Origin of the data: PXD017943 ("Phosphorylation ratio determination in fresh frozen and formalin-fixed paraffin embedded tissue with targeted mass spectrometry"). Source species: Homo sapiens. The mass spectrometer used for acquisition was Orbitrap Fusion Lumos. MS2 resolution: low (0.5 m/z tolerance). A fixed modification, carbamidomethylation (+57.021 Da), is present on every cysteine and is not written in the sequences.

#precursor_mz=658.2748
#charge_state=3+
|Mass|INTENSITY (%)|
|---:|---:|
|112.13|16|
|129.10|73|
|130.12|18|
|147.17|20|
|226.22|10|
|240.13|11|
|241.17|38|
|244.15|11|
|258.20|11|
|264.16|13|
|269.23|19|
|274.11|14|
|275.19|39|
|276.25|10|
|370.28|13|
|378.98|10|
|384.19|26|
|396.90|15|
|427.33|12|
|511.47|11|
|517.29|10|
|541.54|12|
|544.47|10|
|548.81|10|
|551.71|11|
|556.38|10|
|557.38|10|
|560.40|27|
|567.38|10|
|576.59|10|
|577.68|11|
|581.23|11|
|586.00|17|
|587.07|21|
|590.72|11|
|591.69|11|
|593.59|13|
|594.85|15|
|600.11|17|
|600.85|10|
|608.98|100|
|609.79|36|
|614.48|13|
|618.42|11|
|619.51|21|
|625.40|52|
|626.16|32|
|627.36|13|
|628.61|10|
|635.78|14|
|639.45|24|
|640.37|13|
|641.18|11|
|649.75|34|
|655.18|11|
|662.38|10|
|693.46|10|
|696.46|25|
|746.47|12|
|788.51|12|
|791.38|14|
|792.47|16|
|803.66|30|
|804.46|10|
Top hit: KDS[Phospho]AAGPHGRM[Oxidation]AGPST[Phospho]TR
Estimated confidence: unlikely, 30%
Could also be: KDS[Phospho]AAGPHGRM[Oxidation]AGPS[Phospho]TTR (unlikely, 30%); KDS[Phospho]AAGPHGRM[Oxidation]AGPSTT[Phospho]R (unlikely, 15%)
Ions assigned (first sequence): {"384.19": "b4-98", "746.47": "y14^2+ or b8-98", "258.20": "y2-18", "244.15": "b2"}